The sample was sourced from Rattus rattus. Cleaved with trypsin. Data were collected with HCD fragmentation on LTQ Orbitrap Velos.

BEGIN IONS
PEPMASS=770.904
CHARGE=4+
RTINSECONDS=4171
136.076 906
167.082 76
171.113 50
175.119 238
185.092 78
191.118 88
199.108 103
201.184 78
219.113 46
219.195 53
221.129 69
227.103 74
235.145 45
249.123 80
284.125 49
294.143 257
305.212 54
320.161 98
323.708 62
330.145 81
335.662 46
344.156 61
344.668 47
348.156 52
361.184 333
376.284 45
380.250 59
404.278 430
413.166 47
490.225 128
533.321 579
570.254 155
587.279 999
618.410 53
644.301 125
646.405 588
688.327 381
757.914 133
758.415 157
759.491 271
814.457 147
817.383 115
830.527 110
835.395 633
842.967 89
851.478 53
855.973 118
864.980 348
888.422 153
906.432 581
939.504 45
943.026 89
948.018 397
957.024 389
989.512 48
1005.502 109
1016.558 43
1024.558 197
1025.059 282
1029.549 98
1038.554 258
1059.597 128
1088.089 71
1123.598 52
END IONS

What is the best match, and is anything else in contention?
(itraq8)-VEIIANDQGNRITPSYVAFTPEGER 99%

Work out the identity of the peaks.
imm. Y (136.076), PS-18 internal (167.082), VA internal (171.113), y1 (175.119), PS internal (185.092), AF-28 internal (191.118), TP internal (199.108), AF internal (219.113), FT-28 internal (221.129), PE internal (227.103), FT internal (249.123), PEG internal (284.125), y5^2 (294.143), tag ion (305.212), AFT internal (320.161), PSY-18 internal (330.145), y6-18^2 (335.662), y3-17 (344.156), y6^2 (344.668), PSY internal (348.156), y3 (361.184), a1 (376.284), b1 (404.278), PEGE internal (413.166), y4 (490.225), b2 (533.321), y5-17 (570.254), y5 (587.279), a3 (618.410), b3 (646.405), y6 (688.327), b11^2 (757.914), b11^2 13C (758.415), b4 (759.491), b12^2 (814.457), y7-18 (817.383), b5 (830.527), y7 (835.395), b13-18^2 (855.973), b13^2 (864.980), y8-18 (888.422), y8 (906.432), b15-18^2 (948.018), b15^2 (957.024), y9 (1005.502), b16-18^2 (1029.549), b16^2 (1038.554), b7 (1059.597), b17^2 (1088.089), b18^2 (1123.598)

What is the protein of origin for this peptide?
Endoplasmic reticulum chaperone BiP (Hspa5, P06761, Rattus norvegicus), residues 50 to 74.

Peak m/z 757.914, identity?
mz=757.914; ion=b11^2; description=the first 11 residues (VEIIANDQGNR), charge 2+

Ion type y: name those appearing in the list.
y1, y3, y4, y5, y6, y7, y8 and y9.

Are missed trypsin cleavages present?
Missed after R11; count 1.